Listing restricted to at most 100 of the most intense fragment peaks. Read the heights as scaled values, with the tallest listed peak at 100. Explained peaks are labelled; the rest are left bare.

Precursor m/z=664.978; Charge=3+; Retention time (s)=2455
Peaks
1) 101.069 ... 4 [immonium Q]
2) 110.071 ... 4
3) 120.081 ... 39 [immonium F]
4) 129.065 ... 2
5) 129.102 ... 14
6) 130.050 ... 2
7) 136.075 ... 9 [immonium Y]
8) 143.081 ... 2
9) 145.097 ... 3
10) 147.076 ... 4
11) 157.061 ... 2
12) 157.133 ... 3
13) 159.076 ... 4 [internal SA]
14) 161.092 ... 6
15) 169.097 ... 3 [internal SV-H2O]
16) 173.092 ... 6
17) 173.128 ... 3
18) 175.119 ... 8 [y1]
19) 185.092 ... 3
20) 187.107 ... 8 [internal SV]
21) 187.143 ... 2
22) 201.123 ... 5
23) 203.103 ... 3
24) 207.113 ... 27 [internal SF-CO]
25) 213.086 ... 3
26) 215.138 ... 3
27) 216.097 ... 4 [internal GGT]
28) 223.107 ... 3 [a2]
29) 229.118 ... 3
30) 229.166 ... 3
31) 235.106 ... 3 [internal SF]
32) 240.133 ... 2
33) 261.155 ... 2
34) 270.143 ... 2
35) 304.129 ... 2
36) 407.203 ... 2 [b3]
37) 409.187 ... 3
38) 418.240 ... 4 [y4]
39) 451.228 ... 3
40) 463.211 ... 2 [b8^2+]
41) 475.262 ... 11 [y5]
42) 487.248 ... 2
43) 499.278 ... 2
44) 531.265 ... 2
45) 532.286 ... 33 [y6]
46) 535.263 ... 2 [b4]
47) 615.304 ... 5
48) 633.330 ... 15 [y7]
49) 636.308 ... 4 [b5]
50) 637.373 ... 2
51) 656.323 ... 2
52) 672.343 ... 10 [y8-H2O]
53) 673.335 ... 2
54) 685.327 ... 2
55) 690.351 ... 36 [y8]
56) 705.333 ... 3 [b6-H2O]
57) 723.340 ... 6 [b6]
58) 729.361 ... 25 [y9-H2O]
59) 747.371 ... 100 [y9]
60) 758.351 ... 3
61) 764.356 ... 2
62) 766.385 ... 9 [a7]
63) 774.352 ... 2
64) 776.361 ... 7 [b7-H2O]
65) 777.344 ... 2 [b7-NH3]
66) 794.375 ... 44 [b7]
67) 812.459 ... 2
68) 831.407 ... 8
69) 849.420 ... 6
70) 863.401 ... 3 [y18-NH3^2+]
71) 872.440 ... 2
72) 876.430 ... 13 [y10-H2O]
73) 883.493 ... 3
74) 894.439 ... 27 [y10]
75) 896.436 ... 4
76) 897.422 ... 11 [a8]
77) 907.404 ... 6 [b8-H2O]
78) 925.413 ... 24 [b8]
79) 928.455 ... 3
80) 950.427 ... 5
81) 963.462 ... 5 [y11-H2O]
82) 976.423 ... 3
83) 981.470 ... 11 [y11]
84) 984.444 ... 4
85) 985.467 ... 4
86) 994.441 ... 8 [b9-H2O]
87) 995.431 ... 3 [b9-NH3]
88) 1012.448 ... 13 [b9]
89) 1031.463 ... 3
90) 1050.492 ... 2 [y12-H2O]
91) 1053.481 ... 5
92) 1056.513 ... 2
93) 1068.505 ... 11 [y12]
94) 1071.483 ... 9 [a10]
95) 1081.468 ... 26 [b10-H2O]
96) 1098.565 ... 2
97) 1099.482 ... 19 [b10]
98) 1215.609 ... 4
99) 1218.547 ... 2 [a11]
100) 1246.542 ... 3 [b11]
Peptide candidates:
* SYRQTSAMSSFGGTGGGSVR | 99%
Formula: C81H129N27O30S
Matched intensity: 78%
Bond coverage: 15 of 19
Protein: Keratin, type I cytoskeletal 19 (Krt19, P19001)
Position in protein: 5-24
Measured neutral mass: 1991.912 Da

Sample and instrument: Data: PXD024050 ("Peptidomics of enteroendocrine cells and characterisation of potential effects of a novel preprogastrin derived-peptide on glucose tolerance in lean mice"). The biological material was derived from Mus musculus. Protease treatment was omitted before the peptides were measured. The instrument in this experiment was Q Exactive.